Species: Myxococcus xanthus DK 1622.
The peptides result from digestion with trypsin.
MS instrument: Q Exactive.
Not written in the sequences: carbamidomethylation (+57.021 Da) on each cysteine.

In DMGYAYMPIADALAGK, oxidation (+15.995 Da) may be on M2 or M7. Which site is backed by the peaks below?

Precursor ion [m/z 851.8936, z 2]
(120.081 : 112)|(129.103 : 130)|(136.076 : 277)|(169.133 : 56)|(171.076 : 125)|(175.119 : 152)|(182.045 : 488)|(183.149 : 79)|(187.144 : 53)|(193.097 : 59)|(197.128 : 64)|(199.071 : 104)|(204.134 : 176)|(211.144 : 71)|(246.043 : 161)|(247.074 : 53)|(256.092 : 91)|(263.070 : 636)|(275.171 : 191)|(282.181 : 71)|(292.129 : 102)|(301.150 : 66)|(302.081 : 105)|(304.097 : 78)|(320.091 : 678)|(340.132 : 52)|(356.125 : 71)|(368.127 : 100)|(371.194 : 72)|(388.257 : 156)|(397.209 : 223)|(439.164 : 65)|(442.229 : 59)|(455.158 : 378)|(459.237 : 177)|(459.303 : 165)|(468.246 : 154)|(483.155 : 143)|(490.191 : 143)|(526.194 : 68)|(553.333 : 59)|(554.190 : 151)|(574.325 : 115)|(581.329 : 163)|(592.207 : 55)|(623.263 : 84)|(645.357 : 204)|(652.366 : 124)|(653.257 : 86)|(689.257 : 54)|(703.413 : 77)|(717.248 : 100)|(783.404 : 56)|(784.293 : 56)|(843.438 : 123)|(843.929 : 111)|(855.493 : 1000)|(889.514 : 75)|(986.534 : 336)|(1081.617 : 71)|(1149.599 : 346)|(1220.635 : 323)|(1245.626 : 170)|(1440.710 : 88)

M2 carries the modification: DM[Oxidation]GYAYMPIADALAGK. With the modification on M2 there is a fit to b(2)+ at 263.070, b(3)+ at 320.091 and y(11)+ at 1149.599; with it on M7 there is not.

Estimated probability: 99%
Explained peaks: 129.103 (y(1)-H2O+), 136.076 (Imm-Y), 183.149 (int. PI-CO), 199.071 (b(2)-CH4SO+), 204.134 (y(2)+), 211.144 (int. PI), 256.092 (b(3)-CH4SO+), 263.070 (b(2)+), 275.171 (y(3)+), 282.181 (int. PIA), 292.129 (int. GYA), 302.081 (b(3)-H2O+), 320.091 (b(3)+), 368.127 (int. M[Oxidation]GY), 371.194 (int. IADA), 388.257 (y(4)+), 397.209 (int. PIAD), 439.164 (int. M[Oxidation]GYA), 455.158 (a(4)+), 468.246 (int. PIADA), 483.155 (b(4)+), 490.191 (b(5)-CH4SO+), 526.194 (a(5)+), 554.190 (b(5)+), 574.325 (y(6)+), 581.329 (int. PIADAL), 645.357 (y(7)+), 653.257 (b(6)-CH4SO+), 689.257 (a(6)+), 717.248 (b(6)+), 784.293 (b(7)-CH4SO+), 855.493 (y(9)+), 986.534 (y(10)+), 1149.599 (y(11)+), 1220.635 (y(12)+), 1440.710 (y(14)+)